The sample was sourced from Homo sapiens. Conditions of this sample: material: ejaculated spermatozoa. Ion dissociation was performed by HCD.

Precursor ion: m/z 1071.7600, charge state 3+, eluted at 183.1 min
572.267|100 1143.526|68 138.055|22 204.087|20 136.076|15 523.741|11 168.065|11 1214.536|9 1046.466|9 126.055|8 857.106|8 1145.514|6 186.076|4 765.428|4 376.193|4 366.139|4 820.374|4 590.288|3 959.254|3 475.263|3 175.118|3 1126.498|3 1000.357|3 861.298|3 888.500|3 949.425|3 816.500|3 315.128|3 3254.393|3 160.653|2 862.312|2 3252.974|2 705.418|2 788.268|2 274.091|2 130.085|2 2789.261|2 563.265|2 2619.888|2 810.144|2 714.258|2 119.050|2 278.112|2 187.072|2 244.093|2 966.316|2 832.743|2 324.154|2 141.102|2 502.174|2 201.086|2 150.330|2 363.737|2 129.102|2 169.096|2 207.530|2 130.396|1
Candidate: GEGEEETENN(+0.98)DSETAENYAPPETEDVSNR (confidence 0.30) / GEGEEETEN(+0.98)NDSETAENYAPPETEDVSNR (confidence 0.30) / GEGEEETENNDSETAEN(+0.98)YAPPETEDVSNR (confidence 0.25)
The site of the modification is ambiguous.
From protein: Sperm acrosome membrane-associated protein 1 (SPACA1, Q9HBV2) | Position in protein: 45-73 | Protein's organism: Homo sapiens
Labelled peaks for the first candidate:
m/z 572.267: y(10) 2+
m/z 1143.526: y(10)
m/z 136.076: immonium Y
m/z 523.741: y(9) 2+
m/z 1046.466: y(9)
m/z 376.193: y(3)
m/z 820.374: y(7)
m/z 590.288: y(5)
m/z 475.263: y(4)
m/z 175.118: y(1)
m/z 1126.498: y(10)-NH3
m/z 861.298: b(8)
m/z 949.425: y(8)
m/z 315.128: internal-AEN
m/z 563.265: y(10)-H2O 2+
m/z 714.258: b(7)-H2O
m/z 278.112: internal-NY
m/z 187.072: b(2)
m/z 244.093: b(3)
m/z 324.154: internal-PPE
m/z 141.102: internal-AP-CO
m/z 502.174: b(5)
m/z 201.086: internal-AE
m/z 169.096: internal-AP